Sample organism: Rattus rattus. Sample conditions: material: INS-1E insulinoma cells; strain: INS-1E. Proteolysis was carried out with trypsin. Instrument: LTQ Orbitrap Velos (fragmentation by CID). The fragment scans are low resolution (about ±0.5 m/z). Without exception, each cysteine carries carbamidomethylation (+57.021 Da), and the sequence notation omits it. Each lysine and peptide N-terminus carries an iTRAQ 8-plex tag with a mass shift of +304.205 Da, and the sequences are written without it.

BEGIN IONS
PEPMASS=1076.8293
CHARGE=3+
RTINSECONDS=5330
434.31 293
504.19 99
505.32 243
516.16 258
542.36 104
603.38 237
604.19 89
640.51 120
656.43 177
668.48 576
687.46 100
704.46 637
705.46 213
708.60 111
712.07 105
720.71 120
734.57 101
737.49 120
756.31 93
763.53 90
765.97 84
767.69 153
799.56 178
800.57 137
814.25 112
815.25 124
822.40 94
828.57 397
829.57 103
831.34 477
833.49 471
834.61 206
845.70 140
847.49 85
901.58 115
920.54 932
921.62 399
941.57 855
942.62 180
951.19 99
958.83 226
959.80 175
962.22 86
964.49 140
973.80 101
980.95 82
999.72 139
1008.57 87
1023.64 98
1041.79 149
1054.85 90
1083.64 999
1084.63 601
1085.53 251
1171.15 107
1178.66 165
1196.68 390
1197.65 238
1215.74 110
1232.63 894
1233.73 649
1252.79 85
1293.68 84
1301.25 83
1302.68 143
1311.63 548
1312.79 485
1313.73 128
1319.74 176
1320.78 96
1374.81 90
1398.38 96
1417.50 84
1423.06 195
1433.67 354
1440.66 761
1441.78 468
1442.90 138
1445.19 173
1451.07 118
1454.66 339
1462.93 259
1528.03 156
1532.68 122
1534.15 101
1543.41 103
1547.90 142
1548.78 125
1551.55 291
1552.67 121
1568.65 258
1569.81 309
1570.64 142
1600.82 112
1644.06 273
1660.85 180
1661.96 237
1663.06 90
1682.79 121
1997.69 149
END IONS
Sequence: EAYCLQYSNNLQEDIYSETSGHFR [99%]
Elemental formula: C133[13C]7H206N37[15N]O48S
Calculated monoisotopic mass: 3227.4773 Da
Precursor mass error: -3.5 ppm
Intensity explained: 64%
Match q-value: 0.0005
Assignments: b1 (434.31); b2 (505.32); y9++ (542.36); y5 (603.38); y5 iso1 (604.19); a3 (640.51); y11++ (656.43); b3 (668.48); y6-NH3 (687.46); y6 (704.46); y6 iso1 (705.46); y12-H2O++ (712.07); b4 (828.57); b4 iso1 (829.57); y7 (833.49); y7 iso1 (834.61); y8 (920.54); y8 iso1 (921.62); b5 (941.57); b5 iso1 (942.62); y9 (1083.64); y9 iso1 (1084.63); y10-H2O (1178.66); y10 (1196.68); y10 iso1 (1197.65); b7 (1232.63); b7 iso1 (1233.73); y11-H2O (1293.68); b8-NH3 (1302.68); y11 (1311.63); y11 iso1 (1312.79); b8 (1319.74); b8 iso1 (1320.78); y23++ (1398.38); b9 (1433.67); y12 (1440.66); y12 iso1 (1441.78); b23++ (1528.03); b10 (1547.90); b10 iso1 (1548.78); y13 (1568.65); y13 iso1 (1569.81); b11 (1660.85)